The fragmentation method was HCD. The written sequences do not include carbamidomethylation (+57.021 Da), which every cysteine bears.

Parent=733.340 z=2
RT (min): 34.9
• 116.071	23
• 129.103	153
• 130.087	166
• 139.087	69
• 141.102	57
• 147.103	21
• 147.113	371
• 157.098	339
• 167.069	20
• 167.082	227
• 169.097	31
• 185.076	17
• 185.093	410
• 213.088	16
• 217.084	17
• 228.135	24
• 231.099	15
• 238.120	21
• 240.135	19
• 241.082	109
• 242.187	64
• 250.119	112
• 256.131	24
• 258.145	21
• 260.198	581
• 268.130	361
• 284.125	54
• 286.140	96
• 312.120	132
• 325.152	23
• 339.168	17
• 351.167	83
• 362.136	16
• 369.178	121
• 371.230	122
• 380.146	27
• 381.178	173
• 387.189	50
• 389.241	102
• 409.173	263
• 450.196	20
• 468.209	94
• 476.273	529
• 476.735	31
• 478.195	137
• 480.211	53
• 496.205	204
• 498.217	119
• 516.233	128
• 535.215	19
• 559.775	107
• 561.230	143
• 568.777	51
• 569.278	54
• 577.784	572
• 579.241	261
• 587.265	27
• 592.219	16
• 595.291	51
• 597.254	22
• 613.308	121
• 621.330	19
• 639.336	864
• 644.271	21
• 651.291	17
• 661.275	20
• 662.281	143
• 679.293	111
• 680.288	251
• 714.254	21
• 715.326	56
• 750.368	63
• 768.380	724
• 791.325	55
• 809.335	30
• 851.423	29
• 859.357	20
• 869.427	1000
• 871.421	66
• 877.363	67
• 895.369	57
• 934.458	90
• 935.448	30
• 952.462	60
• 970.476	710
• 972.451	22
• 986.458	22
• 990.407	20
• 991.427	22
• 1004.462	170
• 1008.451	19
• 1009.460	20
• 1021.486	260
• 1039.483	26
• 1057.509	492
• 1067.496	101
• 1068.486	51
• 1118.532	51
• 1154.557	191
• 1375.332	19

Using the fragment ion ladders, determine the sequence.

The precursor's neutral mass is 1464.665 Da, given m/z 733.340 and charge 2+.

Here is the y series, read from the C-terminus and starting from water plus a proton (19.018):
y1 147.113: +128.095 = K
y2 260.198: +113.085 = L/I
y3 389.241: +129.043 = E
y4 476.273: +87.032 = S
y5 639.336: +163.063 = Y
y6 768.380: +129.044 = E
y7 869.427: +101.047 = T
y8 970.476: +101.049 = T
y9 1057.509: +87.033 = S
y10 1154.557: +97.048 = P
The last y ion falls 311.12 short of MH+, which corresponds to a gap that this step does not resolve

The b ladder begins at 1.007 (a proton) and is read from the N-terminus:
b(n) 241.082: +240.075 = a gap that this step does not resolve
b(n) 312.120: +71.038 = A
b(n) 409.173: +97.053 = P
b(n) 496.205: +87.032 = S
b(n) 597.254: +101.049 = T
b(n) 990.407: +393.153 = a gap that this step does not resolve

So far the sequence reads <gap 240.075>APSTTEYSELK, with masses in place of the unread parts. Any L could be I.

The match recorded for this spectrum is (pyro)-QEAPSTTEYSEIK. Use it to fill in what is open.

(pyro)-QE weighs 240.075, for the gap of 240.075.
The whole peptide comes to 1464.662 Da, against 1464.665 measured.

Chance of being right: 0.99
Fragment matches:
869.427: y(7)+
639.336: y(5)+
768.380: y(6)+
970.476: y(8)+
260.198: y(2)+
577.784: y(10)++
476.273: y(4)+
1057.509: y(9)+
185.093: internal-PS
147.113: y(1)+
268.130: internal-PST-H2O
157.098: internal-PS-CO
409.173: b(4)+
579.241: b(6)-H2O+
680.288: b(7)-H2O+
167.082: internal-PS-H2O
496.205: b(5)+
1154.557: y(10)+
381.178: a(4)+
130.087: y(1)-NH3+
129.103: y(1)-H2O+
478.195: b(5)-H2O+
312.120: b(3)+
516.233: internal-PSTTE
371.230: y(3)-H2O+
613.308: y(11)++
679.293: internal-PSTTEY
241.082: b(2)+
389.241: y(3)+
286.140: internal-PST
468.209: a(5)+
242.187: y(2)-H2O+
750.368: y(6)-H2O+
952.462: y(8)-H2O+
141.102: internal-AP-CO
569.278: y(10)-H2O++ M+1
284.125: a(3)+
568.777: y(10)-H2O++
387.189: internal-PSTT
169.097: internal-AP
476.735: y(8)-H2O++
809.335: b(8)-H2O+
851.423: y(7)-H2O+
380.146: internal-EYS
256.131: internal-APS
597.254: b(6)+
238.120: internal-APS-H2O
990.407: b(9)+
621.330: y(5)-H2O+
217.084: internal-SE
213.088: a(2)+
362.136: internal-EYS-H2O
231.099: internal-TE